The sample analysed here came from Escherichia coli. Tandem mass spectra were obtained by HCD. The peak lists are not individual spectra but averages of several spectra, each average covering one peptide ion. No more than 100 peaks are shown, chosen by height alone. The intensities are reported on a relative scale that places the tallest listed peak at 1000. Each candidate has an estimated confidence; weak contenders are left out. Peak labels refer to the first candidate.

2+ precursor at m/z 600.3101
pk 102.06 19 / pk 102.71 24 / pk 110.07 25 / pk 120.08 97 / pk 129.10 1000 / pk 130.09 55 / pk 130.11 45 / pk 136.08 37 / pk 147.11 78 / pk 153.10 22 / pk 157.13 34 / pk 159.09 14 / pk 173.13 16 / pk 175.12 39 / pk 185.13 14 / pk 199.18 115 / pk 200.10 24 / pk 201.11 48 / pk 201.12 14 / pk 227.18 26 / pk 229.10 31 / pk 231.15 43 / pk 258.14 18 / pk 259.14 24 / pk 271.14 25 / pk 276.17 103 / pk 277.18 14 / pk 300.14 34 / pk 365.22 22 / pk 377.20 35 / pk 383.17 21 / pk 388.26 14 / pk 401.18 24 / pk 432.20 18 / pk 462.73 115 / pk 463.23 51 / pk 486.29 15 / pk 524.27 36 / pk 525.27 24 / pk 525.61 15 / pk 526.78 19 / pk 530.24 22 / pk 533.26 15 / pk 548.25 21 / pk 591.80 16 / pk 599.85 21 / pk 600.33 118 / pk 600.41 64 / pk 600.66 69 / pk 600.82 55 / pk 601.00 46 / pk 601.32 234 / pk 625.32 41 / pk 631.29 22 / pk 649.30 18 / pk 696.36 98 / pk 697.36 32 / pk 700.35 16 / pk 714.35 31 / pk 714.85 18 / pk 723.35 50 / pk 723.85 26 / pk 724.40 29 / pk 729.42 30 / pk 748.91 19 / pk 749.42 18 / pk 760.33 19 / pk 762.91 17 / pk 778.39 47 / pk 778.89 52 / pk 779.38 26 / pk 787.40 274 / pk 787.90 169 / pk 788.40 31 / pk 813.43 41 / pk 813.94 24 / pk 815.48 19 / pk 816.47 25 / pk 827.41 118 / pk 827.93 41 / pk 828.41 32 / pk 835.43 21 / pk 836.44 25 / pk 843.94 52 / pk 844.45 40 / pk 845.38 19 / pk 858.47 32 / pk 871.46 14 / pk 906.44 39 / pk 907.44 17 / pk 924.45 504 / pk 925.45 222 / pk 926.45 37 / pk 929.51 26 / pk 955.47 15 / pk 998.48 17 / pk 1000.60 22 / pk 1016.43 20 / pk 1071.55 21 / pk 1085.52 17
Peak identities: 147.11 is y1, 377.20 is y3, 524.27 is y4, 625.32 is y5, 696.36 is y6, 526.78 is y9++, 276.17 is b2, 129.10 is y1-H2O, 130.09 is y1-NH3, 258.14 is y2-H2O, 259.14 is b2-NH3, 300.14 is PMA internal, 401.18 is PMAT internal, 548.25 is PMATF internal, 649.30 is PMATFT internal, 102.06 is E immonium, 120.08 is F immonium, 130.11 is y1-H2O isotope, 277.18 is b2 isotope, 525.27 is y4 isotope, 697.36 is y6 isotope
Peptide candidates:
  FKPMATFTEK (prob. 99%)
PTMs: none | Elemental formula: C56H86N12O15S | Explained intensity: 32% | Order not fixed by the main ion series: P3-M4, T8-E9